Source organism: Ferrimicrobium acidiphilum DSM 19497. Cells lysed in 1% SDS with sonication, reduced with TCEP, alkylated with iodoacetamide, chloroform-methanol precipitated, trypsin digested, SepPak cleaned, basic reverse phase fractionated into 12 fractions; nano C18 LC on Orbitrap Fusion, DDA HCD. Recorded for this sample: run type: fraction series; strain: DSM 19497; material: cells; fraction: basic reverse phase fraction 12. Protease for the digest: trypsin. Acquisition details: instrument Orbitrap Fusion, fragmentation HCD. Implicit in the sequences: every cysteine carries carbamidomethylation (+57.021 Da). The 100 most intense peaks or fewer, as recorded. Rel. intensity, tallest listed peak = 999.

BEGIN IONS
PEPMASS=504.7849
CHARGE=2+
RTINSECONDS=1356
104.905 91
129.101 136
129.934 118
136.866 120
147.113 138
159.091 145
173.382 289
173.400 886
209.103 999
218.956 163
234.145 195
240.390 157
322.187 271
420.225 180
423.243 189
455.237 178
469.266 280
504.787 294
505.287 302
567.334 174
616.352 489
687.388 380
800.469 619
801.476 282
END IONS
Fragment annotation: 147.113 y(1) +K, 234.145 y(2) +S, 420.225 y(3) +W, 616.352 y(5) +PV, 687.388 y(6) +A, 800.469 y(7) +L, 469.266 y(8)^2 +H, 209.103 b(2) +AH, 322.187 b(3) +L, 129.101 y(1)-H2O, 504.787 precursor^2, 159.091 imm. W, 505.287 precursor^2+i, 801.476 y(7)+i
Putative IDs:
1. AHLAPVWSK (99%)
Formula: C48H73N13O11
Error: -0.0 ppm
Bonds covered: 7 of 8
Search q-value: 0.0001
Protein match: (S)-3-amino-2-methylpropionate transaminase (davT1, A0A0D8FYL7)
Location: 2-10
Species: Ferrimicrobium acidiphilum
Residues whose order the peaks leave open: P5-V6